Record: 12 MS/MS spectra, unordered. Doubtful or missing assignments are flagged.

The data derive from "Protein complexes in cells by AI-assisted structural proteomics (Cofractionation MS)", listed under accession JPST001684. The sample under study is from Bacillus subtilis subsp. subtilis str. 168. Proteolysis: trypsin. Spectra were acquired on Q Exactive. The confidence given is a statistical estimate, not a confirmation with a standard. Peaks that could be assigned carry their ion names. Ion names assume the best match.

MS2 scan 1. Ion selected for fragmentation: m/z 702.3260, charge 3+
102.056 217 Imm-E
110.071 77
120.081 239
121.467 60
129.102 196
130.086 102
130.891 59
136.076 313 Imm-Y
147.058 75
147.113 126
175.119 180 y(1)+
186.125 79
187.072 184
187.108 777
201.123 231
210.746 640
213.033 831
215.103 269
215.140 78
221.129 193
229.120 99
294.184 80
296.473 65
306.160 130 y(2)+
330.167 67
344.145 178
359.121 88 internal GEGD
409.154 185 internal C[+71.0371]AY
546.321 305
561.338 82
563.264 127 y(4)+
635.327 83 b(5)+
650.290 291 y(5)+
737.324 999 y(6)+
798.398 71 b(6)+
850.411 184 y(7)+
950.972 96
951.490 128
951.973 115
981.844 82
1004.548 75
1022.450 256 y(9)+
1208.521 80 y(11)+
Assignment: LLC[+71.0371]AYYVGEGDISSQEMR - very likely
Precursor neutral mass: 2103.956 Da

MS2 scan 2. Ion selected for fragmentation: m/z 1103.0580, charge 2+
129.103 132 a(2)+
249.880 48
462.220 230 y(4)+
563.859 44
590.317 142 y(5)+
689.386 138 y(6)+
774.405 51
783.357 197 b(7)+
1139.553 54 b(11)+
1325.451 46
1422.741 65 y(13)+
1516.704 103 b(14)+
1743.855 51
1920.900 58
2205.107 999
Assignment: GVEERPDGVTVTFEVKGEEK - very likely
Precursor neutral mass: 2204.101 Da

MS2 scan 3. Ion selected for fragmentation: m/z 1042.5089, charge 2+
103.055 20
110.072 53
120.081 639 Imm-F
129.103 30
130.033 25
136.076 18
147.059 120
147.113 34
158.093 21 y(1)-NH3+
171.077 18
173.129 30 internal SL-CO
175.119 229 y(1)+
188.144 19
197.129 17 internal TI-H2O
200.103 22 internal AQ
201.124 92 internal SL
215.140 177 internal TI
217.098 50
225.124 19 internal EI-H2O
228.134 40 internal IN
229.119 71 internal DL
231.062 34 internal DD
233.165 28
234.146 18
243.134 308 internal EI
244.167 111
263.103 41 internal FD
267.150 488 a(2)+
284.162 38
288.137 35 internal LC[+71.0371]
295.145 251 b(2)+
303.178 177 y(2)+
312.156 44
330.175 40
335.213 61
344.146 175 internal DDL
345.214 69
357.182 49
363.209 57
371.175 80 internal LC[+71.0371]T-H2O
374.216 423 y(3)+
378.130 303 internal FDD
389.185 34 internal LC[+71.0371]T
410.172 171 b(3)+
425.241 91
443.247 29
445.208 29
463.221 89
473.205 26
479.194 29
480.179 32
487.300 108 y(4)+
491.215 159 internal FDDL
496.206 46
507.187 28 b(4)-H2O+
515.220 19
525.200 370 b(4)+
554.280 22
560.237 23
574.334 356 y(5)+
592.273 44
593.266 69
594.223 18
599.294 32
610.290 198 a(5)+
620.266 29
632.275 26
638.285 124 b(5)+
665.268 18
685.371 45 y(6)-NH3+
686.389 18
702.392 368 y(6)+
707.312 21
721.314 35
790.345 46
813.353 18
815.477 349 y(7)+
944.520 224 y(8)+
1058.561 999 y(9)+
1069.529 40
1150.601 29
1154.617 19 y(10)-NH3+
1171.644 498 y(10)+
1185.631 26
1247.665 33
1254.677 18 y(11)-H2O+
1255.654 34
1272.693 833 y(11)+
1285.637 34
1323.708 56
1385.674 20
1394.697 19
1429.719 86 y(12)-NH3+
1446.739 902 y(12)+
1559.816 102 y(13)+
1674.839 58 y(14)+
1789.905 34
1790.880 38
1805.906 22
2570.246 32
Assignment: FFDDLC[+71.0371]TINEIQSLAQR - very likely
Precursor neutral mass: 2083.003 Da

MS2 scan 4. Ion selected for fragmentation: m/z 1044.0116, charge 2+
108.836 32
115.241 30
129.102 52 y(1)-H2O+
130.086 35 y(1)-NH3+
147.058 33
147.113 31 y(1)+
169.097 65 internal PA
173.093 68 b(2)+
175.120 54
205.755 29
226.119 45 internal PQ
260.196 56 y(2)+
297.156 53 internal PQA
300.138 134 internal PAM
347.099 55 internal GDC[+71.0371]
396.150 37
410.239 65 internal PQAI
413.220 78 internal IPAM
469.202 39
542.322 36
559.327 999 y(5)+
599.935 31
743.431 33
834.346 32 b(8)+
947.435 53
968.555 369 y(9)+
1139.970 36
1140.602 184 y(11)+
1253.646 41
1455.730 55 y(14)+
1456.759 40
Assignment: TAGDC[+71.0371]LSDIGDPQAIPAMIK - very likely
Precursor neutral mass: 2086.009 Da

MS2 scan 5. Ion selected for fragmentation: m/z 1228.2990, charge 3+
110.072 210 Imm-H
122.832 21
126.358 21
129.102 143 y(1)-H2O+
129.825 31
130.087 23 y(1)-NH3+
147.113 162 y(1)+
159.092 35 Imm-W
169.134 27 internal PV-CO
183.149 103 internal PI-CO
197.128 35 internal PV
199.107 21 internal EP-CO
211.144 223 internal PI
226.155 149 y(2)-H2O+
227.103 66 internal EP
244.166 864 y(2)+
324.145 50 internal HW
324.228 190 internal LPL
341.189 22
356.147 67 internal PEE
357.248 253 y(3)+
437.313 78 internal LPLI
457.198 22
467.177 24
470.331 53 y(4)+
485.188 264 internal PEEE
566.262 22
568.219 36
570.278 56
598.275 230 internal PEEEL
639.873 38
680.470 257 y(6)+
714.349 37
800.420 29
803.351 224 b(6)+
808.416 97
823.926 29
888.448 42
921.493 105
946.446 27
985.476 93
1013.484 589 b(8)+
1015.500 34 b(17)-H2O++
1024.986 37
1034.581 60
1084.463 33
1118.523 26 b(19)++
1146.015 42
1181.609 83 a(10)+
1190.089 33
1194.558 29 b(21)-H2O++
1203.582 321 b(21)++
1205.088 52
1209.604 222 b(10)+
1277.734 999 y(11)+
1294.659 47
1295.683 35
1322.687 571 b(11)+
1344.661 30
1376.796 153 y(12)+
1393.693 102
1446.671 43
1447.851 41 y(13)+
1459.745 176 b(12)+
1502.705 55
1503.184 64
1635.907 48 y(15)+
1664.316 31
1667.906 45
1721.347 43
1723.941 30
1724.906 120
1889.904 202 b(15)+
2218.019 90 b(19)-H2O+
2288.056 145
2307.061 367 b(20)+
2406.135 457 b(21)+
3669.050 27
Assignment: (-17.03)-QRYWGEPIPVIHWEDGTSTAVPEEELPLILPK - very likely
Precursor neutral mass: 3681.875 Da

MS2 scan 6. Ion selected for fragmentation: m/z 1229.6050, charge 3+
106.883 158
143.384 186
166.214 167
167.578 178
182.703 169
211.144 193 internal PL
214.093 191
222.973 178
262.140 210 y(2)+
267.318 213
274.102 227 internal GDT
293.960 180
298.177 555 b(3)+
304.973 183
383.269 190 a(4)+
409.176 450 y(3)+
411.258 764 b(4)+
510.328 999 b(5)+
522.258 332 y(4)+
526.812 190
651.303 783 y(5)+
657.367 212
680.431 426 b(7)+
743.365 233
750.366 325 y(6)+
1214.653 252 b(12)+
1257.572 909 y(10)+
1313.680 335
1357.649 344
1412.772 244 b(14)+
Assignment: SPLLVGLGDTFNVVASDAMAMLQVTNEYVELM(+15.99)DK - very likely
Precursor neutral mass: 3685.793 Da

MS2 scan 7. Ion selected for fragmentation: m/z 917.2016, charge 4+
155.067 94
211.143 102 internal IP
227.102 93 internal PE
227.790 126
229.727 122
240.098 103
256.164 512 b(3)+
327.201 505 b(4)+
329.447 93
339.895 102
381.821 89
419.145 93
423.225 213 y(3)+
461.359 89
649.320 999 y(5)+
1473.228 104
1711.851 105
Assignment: AALAIGADGVMAEVHPDPSVALSDSAQQMAIPEFEK - toss-up
Precursor neutral mass: 3664.777 Da

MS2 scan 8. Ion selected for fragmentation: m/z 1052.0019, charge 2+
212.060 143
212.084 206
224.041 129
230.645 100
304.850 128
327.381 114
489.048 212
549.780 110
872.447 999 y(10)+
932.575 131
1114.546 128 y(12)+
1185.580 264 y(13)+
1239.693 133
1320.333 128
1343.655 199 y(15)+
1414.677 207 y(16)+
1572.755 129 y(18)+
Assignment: ESLNSGTASAANQPGDGGTGALK - very likely
Precursor neutral mass: 2101.989 Da

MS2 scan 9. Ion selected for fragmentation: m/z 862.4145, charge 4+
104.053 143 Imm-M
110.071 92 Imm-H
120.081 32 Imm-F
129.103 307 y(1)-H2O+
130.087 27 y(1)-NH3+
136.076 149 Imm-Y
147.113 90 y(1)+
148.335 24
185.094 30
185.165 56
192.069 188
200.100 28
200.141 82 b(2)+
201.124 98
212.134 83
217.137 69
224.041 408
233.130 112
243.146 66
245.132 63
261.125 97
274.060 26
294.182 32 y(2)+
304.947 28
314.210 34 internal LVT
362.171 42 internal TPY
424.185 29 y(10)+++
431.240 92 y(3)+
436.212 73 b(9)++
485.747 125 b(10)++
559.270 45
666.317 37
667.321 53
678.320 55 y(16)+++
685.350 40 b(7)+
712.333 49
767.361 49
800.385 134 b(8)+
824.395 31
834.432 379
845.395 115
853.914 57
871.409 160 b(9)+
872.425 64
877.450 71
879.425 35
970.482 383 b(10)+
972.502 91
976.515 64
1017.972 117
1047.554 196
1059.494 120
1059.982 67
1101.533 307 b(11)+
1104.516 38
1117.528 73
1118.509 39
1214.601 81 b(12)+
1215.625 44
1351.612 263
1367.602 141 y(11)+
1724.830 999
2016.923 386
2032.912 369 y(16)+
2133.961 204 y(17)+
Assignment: KAEEAGVDAVMLVTPYYNKPSQEGM(+15.99)YQHFK - toss-up; KAEEAGVDAVM(+15.99)LVTPYYNKPSQEGMYQHFK - long shot
The fragments leave the site open.
Precursor neutral mass: 3445.629 Da

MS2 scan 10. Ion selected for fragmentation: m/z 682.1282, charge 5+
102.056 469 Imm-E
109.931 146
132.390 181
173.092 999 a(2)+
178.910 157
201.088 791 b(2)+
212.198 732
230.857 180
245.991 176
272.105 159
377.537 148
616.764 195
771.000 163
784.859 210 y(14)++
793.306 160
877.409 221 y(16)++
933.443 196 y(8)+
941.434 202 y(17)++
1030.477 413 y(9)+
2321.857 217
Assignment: AEIENNLEREEVVQGQTTAHQPQEGDDNKK - toss-up
Precursor neutral mass: 3405.605 Da

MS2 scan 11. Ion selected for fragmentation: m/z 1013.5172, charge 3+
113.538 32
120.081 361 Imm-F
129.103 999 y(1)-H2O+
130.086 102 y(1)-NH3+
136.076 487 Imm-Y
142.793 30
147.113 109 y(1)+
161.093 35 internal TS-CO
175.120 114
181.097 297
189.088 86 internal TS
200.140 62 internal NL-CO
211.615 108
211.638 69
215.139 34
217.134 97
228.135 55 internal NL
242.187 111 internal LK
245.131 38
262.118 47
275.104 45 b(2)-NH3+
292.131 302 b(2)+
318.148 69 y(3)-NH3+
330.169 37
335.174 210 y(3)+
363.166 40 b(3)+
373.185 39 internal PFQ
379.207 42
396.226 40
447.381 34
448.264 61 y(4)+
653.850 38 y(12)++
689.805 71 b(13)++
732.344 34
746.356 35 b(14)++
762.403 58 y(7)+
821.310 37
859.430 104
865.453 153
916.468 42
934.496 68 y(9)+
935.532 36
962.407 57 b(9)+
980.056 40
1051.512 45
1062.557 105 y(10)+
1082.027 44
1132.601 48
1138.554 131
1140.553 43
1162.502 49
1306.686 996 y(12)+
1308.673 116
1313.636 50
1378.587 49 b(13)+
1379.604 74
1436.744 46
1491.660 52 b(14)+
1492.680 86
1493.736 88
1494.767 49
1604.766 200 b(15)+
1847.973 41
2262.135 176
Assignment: YQAGGANHYSISELLKPFQATSNLIGMK - very likely
Precursor neutral mass: 3037.530 Da

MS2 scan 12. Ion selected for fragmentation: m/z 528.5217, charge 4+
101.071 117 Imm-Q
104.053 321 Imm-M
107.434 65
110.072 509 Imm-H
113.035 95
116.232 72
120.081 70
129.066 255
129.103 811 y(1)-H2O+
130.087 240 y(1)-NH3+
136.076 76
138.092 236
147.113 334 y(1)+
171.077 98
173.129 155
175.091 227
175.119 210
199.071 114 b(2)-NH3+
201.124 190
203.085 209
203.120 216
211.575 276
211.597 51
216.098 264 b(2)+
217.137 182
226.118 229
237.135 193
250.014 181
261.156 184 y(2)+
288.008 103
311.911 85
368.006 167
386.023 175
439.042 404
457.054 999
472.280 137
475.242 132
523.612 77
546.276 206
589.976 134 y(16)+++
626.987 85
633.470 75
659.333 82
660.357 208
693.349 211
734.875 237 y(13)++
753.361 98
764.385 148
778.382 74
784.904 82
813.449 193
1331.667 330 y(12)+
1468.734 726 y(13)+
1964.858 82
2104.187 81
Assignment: TNQTVVHEDNAAIRGMINK - very likely
Precursor neutral mass: 2110.058 Da